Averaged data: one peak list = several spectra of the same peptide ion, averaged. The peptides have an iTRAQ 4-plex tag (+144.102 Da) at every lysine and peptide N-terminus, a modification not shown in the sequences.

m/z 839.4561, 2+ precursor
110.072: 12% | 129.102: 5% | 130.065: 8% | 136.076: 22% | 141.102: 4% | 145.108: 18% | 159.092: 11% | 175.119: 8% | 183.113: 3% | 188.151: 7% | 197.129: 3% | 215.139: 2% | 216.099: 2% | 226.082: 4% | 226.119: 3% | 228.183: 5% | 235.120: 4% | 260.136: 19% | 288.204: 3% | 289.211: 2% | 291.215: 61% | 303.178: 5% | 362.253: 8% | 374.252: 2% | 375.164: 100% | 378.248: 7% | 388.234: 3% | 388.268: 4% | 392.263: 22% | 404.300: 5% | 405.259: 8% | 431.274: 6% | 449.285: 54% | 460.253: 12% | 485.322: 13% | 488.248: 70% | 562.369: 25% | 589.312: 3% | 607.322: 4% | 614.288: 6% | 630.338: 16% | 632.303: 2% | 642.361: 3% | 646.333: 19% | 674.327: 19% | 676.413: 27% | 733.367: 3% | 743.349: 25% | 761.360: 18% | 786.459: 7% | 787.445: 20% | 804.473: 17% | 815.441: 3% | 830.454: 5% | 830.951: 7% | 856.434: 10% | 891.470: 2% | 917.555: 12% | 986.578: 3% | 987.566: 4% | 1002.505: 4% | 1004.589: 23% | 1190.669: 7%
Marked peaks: y1 (291.22) | y2 (392.26) | y3 (449.29) | y4 (562.37) | y5 (676.41) | y6 (804.47) | y7 (917.56) | y8 (1004.59) | y9 (1190.67) | b1 (260.14) | b2 (375.16) | b3 (488.25) | b4 (674.33) | b5 (761.36) | b7 (1002.51) | y2-H2O (374.25) | y3-H2O (431.27) | y6-H2O (786.46) | y6-NH3 (787.45) | y8-H2O (986.58) | y8-NH3 (987.57) | b5-H2O (743.35) | b6-H2O (856.43) | a3 (460.25) | a4 (646.33) | a5 (733.37) | precursor-H2O²⁺ (830.45) | precursor-NH3²⁺ (830.95) | imm W (159.09) | cleaved tag (145.11)
Possible peptides:
1. DDLWSIQNLGTK (0.99)
Monoisotopic mass: 1676.8977 Da; Share of listed intensity explained: 77%; Cleavages seen: 11 of 11; Residues the ladder does not order: none

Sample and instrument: The origin of the sample is Plasmodium falciparum. Fragmentation was carried out by HCD.